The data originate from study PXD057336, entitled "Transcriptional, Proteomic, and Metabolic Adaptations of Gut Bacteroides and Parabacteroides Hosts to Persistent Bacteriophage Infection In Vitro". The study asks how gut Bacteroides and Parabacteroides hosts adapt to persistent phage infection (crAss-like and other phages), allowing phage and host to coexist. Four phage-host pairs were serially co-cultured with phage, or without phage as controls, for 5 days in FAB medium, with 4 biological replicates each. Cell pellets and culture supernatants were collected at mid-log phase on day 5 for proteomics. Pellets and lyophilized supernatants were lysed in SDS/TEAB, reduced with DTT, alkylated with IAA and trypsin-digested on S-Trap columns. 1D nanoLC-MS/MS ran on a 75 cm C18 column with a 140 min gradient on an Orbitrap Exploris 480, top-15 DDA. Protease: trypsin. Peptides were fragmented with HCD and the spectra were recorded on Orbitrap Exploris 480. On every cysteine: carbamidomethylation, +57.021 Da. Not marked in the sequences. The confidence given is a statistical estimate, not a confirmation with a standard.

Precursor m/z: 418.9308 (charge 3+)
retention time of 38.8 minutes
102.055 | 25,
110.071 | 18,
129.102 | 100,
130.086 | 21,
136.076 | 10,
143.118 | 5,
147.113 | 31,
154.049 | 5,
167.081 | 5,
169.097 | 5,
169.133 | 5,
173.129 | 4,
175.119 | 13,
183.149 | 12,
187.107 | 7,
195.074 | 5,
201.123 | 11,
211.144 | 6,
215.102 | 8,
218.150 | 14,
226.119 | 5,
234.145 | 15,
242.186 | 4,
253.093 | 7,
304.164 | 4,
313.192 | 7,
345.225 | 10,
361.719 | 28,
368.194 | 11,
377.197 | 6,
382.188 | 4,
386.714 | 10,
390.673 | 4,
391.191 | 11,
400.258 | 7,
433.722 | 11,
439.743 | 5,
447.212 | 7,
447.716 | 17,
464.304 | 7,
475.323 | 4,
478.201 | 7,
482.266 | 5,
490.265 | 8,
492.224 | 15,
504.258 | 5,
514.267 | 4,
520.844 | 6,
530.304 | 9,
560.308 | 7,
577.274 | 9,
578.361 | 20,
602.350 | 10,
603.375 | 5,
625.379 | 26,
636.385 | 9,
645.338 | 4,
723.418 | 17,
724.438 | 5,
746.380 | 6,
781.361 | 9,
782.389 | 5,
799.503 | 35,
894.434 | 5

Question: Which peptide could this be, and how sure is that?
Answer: VDLKPVQTVKK [high]

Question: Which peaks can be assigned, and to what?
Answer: 129.102: y1-H2O; 799.503: y7; 147.113: y1; 130.086: y1-NH3; 578.361: y10(2+); 215.102: b2; 400.258: y7(2+); 187.107: a2; 464.304: y8(2+); 520.844: y9(2+); 603.375: y5; 475.323: y4

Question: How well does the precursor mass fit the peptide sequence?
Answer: That is an error of -0.1 ppm, since the calculated m/z is 418.9309.

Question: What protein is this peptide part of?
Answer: U32 family peptidase (DWX27_22555, A0AAQ0LJP5, Bacteroides intestinalis), residues 380 to 390 (other genes whose proteins hold it: 7).